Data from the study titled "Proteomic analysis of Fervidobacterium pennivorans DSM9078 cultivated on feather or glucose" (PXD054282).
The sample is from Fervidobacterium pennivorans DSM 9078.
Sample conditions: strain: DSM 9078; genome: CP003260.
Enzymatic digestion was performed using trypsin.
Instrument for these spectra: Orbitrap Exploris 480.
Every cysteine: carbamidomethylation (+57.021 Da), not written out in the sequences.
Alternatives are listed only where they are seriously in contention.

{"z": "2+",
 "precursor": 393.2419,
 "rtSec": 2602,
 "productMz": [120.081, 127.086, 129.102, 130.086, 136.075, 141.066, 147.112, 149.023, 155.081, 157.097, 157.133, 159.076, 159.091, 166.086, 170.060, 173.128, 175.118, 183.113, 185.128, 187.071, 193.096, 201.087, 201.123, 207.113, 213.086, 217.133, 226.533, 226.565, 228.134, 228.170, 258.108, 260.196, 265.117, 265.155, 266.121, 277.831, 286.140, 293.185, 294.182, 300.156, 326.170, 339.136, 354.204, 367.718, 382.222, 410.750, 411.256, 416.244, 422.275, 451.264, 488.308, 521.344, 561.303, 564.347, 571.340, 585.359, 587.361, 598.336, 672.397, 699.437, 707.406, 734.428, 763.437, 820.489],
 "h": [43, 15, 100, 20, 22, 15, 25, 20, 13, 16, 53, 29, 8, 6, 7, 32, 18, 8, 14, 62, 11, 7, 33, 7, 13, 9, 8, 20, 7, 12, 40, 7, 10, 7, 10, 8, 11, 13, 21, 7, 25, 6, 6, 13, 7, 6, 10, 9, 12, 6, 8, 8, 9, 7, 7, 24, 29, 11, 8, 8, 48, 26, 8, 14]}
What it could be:
1. LSPDLIK, probability 98%
Intensity explained: 25%; Cleavages seen: 5 of 6; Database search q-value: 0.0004; Protein match: Response regulator with CheY-like receiver domain and winged-helix DNA-binding domain (Ferpe_0988, H9UC55); Order not fixed by the main ion series: D4-L5
Marked peaks: 129.102 is y1-H2O, 130.086 is y1-NH3, 147.112 is y1, 173.128 is a2, 183.113 is b2-H2O, 201.123 is b2, 260.196 is y2, 293.185 is y5 2+, 488.308 is y4, 585.359 is y5, 672.397 is y6
Further peaks fit a co-eluting peptide: VGEALGEVKFK [z=3] - 157.097 is b2, 286.140 is b3, 294.182 is y2, 422.275 is y3, 521.344 is y4, 707.406 is y6, 820.489 is y7